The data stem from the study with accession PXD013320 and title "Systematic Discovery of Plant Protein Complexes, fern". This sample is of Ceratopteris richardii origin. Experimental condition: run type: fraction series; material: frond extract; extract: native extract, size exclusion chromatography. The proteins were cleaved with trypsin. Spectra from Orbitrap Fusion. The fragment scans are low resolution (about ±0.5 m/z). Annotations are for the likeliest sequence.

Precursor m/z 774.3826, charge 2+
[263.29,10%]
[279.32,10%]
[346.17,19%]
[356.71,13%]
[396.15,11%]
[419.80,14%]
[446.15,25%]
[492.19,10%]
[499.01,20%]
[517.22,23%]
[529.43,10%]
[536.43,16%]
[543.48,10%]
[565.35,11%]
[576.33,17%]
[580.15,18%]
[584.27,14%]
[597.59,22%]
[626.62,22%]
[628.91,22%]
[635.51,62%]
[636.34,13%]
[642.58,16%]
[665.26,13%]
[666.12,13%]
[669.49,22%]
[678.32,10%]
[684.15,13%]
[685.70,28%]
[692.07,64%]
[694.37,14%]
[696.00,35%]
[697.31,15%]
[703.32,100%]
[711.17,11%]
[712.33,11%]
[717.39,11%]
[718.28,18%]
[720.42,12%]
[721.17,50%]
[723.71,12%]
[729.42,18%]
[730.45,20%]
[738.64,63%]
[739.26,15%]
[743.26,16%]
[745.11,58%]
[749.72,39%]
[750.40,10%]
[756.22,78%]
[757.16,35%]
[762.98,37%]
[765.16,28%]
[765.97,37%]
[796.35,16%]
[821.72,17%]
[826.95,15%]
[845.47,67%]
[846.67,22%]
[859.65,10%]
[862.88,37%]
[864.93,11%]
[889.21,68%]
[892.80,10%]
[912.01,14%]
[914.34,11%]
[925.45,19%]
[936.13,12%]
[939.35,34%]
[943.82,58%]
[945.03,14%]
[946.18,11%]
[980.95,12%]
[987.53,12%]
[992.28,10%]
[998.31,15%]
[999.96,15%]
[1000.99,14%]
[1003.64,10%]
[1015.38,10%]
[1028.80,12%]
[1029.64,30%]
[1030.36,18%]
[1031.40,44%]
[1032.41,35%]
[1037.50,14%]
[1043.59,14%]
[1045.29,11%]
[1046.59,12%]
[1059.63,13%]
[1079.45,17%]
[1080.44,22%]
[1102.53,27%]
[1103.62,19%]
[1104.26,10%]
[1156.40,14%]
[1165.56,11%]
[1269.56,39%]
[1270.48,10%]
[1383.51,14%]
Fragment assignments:
y5	576.33
y7	730.45
y8	845.47
y9	1031.40
y10	1102.53
b4	446.15
b5	517.22
b6	703.32
b11	1156.40
b12	1269.56
y9 isotope	1032.41
y10 isotope	1103.62
b12 isotope	1270.48
Rank 1: GQMEAWDGPALLLF (prob. 99%)
Error: +1.1 ppm | Explained intensity: 20% | Protein's organism: Ceratopteris richardii | Observed mass: 1546.751 Da